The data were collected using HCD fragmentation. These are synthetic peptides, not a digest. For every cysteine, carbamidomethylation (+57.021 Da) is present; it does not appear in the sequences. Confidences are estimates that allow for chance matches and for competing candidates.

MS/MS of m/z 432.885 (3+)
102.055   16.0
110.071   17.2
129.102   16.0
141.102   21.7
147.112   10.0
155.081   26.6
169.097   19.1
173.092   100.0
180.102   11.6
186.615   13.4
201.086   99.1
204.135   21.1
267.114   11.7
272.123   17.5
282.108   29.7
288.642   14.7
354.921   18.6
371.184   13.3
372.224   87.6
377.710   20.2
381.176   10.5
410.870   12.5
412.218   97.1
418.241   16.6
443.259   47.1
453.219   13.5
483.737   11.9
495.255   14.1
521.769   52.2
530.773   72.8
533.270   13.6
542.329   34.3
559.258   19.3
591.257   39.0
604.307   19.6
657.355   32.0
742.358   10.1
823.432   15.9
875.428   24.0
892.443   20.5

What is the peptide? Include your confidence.
AEAPSSPDVAPAGK
Probability: 99%

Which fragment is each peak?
[(102.055, "immonium E"), (129.102, "y1-H2O"), (141.102, "AP-CO internal"), (147.112, "y1"), (169.097, "AP internal"), (173.092, "a2"), (186.615, "y4^2+"), (201.086, "b2"), (204.135, "y2"), (272.123, "b3"), (372.224, "y4"), (377.710, "y8^2+"), (412.218, "y9-H2O^2+"), (443.259, "y5"), (542.329, "y6"), (604.307, "y13-H2O^2+"), (657.355, "y7"), (823.432, "y9-H2O")]

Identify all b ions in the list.
b2 and b3.

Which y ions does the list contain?
y1, y2, y4, y5, y6, y7 and y8.